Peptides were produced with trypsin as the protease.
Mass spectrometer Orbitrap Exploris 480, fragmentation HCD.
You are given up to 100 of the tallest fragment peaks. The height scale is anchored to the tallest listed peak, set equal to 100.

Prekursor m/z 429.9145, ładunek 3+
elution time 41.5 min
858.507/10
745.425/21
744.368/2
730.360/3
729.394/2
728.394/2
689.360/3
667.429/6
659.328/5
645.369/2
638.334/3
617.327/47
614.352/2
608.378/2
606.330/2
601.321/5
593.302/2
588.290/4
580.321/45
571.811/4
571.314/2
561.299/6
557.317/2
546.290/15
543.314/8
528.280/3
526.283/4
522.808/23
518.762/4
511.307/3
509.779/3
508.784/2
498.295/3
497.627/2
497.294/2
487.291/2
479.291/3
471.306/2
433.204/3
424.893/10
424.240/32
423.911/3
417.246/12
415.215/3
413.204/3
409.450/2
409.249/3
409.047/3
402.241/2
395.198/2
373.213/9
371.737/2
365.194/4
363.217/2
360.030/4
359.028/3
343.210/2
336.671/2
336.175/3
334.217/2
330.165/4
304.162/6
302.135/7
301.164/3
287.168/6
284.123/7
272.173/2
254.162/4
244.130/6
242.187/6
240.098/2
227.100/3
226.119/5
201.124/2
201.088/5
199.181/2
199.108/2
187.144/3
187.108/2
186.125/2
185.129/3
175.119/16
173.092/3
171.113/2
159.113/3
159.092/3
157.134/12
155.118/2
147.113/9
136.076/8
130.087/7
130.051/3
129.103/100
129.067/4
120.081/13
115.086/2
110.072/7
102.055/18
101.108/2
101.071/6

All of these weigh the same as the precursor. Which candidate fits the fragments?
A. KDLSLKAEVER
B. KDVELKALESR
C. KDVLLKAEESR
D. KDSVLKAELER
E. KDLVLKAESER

D, KDSVLKAELER.

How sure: 0.99
Annotated peaks: 101.108 a1, 102.055 immonium E, 159.113 internal-SV-CO, 173.092 internal-AE-CO, 175.119 y1, 187.108 internal-SV, 201.088 internal-AE, 226.119 b2-H2O, 227.100 b2-NH3, 242.187 internal-LK, 244.130 b2, 284.123 internal-DSV-H2O, 302.135 internal-DSV, 304.162 y2, 363.217 b7-NH3 2+, 373.213 y6 2+, 413.204 b4-NH3, 417.246 y3, 423.911 prec-H2O 3+, 424.240 prec-NH3 3+, 479.291 y8 2+, 522.808 y9 2+, 526.283 b5-NH3, 528.280 y4-H2O, 543.314 b5, 546.290 y4, 557.317 b10 2+, 571.314 y10-H2O 2+, 571.811 y10-NH3 2+, 580.321 y10 2+, 617.327 y5, 728.394 y6-NH3, 745.425 y6, 858.507 y7